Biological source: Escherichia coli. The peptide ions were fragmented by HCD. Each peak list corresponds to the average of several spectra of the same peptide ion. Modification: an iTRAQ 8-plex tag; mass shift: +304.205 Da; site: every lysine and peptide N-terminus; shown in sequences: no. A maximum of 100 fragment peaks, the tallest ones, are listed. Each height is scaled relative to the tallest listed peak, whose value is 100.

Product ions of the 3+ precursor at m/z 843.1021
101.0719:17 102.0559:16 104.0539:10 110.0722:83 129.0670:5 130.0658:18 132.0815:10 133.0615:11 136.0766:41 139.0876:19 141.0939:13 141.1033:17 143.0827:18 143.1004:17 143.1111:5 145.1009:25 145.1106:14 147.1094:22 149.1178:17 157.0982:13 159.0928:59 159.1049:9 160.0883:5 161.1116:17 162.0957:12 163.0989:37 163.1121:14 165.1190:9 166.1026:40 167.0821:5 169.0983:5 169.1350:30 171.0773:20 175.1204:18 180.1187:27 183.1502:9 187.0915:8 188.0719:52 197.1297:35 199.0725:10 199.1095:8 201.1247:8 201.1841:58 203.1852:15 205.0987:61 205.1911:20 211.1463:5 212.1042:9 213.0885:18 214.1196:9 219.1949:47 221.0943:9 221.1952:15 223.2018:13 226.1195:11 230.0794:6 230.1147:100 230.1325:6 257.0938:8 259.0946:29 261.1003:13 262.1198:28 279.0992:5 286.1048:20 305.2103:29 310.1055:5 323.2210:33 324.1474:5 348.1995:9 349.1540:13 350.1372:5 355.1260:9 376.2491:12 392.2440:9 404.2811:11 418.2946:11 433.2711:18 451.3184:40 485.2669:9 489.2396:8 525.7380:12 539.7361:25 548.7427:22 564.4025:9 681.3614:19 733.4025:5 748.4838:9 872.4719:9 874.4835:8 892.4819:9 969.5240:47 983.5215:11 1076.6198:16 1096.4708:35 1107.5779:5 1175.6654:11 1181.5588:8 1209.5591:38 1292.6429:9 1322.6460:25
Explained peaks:
mz,ion
133.0615,y1
230.1147,y2
433.2711,b1
892.4819,b6
1076.6198,b8
1175.6654,b9
983.5215,b16++
212.1042,y2-H2O
213.0885,y2-NH3
874.4835,b6-H2O
101.0719,imm. Q
102.0559,imm. E
104.0539,imm. M
110.0722,imm. H
305.2103,intact tag
Rank 1: QVGMATLAVPIHNAEEAFNPN
Estimated confidence: good
Other possibilities: -
Molecular formula: C104[13C]7H175N30[15N]O34S | Calculated monoisotopic mass: 2526.2844 Da | Share of listed intensity explained: 19% | Bond coverage: 7 of 20 | Protein match: 3-deoxy-manno-octulosonate cytidylyltransferase (kdsB, P04951) | Location: 120-140